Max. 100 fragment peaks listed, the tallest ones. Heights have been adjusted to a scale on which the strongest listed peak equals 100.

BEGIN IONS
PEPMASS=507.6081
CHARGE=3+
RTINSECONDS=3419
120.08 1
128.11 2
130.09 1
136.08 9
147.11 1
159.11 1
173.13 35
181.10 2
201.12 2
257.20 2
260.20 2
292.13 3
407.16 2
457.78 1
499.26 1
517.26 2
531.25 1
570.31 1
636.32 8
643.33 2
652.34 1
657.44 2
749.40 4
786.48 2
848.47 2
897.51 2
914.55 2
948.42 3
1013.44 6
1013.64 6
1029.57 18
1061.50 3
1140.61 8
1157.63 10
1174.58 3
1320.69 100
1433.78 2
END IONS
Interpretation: SIYQDQEQRILK
Estimated confidence: 99%
Other candidates: none found
Elemental formula: C66H109N19O22
Monoisotopic mass: 1519.7995 Da
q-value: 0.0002
Protein's organism: Homo sapiens
Stretches of unproven order: Q8-I10
Interpreted peaks:
m/z 1320.69: y10
m/z 173.13: a2
m/z 1029.57: y8
m/z 1157.63: y9
m/z 136.08: Imm-Y
m/z 1140.61: y9-NH3
m/z 292.13: int. YQ
m/z 1433.78: y11
m/z 657.44: y5
m/z 201.12: b2
m/z 914.55: y7
m/z 897.51: y7-NH3
m/z 407.16: int. YQD
m/z 260.20: y2
m/z 786.48: y6
m/z 652.34: y10-NH3^2+
m/z 457.78: y7^2+
m/z 130.09: y1-NH3
m/z 147.11: y1
m/z 570.31: y9-H2O^2+

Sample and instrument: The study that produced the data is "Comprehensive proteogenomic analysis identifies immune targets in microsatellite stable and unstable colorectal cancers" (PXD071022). The sample was obtained from Homo sapiens. Recorded for this sample: material: primary tumor tissue (colon); clinical group: colorectal adenocarcinoma; extract: HLA class I peptides (W6/32 immunoprecipitation). The spectra come from peptides that were not subjected to protease digestion. The measurements were made on Orbitrap Ascend.